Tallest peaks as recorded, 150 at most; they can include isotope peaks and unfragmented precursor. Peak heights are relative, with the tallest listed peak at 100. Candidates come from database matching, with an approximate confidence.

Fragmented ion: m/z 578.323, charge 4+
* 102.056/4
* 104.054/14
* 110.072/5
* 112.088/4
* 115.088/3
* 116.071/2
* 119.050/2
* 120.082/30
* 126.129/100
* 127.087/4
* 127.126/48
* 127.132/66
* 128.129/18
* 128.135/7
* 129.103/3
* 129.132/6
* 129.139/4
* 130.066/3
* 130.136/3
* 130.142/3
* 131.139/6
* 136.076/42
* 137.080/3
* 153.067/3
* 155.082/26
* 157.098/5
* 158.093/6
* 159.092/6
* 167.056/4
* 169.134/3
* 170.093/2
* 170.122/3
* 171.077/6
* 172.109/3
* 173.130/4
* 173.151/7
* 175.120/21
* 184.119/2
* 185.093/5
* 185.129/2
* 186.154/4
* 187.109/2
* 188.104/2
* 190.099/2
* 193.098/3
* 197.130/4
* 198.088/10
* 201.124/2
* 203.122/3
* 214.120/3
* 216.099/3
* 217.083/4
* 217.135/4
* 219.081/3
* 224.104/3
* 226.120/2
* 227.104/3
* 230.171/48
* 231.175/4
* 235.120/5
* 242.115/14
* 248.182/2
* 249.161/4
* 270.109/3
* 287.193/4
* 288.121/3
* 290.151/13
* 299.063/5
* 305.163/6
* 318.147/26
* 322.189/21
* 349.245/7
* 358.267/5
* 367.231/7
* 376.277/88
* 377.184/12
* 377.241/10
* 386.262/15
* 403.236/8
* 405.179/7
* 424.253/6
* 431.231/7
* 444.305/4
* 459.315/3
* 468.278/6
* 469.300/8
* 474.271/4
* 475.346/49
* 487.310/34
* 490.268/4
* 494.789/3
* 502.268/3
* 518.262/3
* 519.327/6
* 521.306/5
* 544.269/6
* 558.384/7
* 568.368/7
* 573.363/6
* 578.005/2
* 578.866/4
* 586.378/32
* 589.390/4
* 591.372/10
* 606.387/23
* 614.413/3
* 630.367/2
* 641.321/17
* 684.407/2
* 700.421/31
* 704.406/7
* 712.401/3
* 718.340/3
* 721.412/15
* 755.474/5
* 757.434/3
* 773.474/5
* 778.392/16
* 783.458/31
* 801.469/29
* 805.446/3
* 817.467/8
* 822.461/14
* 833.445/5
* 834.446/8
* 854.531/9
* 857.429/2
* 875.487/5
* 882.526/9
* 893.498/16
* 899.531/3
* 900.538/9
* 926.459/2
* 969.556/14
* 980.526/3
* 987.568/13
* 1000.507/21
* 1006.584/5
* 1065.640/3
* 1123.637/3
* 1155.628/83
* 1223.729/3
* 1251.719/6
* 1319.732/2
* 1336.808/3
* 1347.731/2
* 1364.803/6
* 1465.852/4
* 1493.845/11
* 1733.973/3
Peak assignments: 376.28 y(1) +K[+229.1629], 475.35 y(2) +V, 606.39 y(3) +M, 721.41 y(4) +D, 822.46 y(5) +T, 893.50 y(6) +A, 1006.58 y(7) +I, 287.19 b(1) +[+229.1629]-G, 386.26 b(2) +V, 487.31 b(3) +T, 586.38 b(4) +V, 700.42 b(5) +N, 801.47 b(6) +T, 900.54 b(7) +V, 987.57 b(8) +S, 875.49 y(6)-H2O, 494.79 y(7)-H2O++, 469.30 b(3)-H2O, 568.37 b(4)-H2O, 783.46 b(6)-H2O, 882.53 b(7)-H2O, 969.56 b(8)-H2O, 1123.64 b(10)-H2O, 358.27 a(2), 459.32 a(3), 558.38 a(4), 773.47 a(6), 127.09 internal PG-CO, 155.08 internal PG, 157.10 internal SP-CO, 173.13 internal VT-CO, 185.09 internal SP, 185.13 internal IA, 187.11 internal VS, 188.10 internal NT-CO, 198.09 internal NT-H2O, 201.12 internal VT, 214.12 internal VN, 216.10 internal NT, 217.08 internal TD, 224.10 internal SPG-H2O, 242.12 internal SPG, 270.11 internal ATD-H2O, 288.12 internal ATD, 318.15 internal PGY, 405.18 internal SPGY, 431.23 internal PGYI, 502.27 internal PGYIA, 104.05 Imm-M, 136.08 Imm-Y, 230.17 tag ion, 126.13 reporter, 127.13 reporter, 127.13 reporter, 128.13 reporter, 128.14 reporter, 129.13 reporter, 129.14 reporter, 130.14 reporter, 130.14 reporter, 131.14 reporter, 137.08 Imm-Y M+1, 231.18 tag ion M+1
What it could be: {"[+229.1629]-GVTVNTVSPGYIATDMVK[+229.1629]": "high"}
Modified residues: a TMT 6/10/11-plex tag on the N-terminus and a TMT 6/10/11-plex tag on K18
Explained intensity: 63%
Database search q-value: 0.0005
Species: Cupriavidus necator
Observed mass: 2309.263 Da

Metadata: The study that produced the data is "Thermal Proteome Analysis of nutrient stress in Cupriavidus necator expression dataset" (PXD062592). The sample comes from Cupriavidus necator H16. Sample conditions: strain: H16; material: cells. Digestion enzyme: trypsin. The instrument used was Q Exactive. Note that fragments of known charge are reported as if singly charged.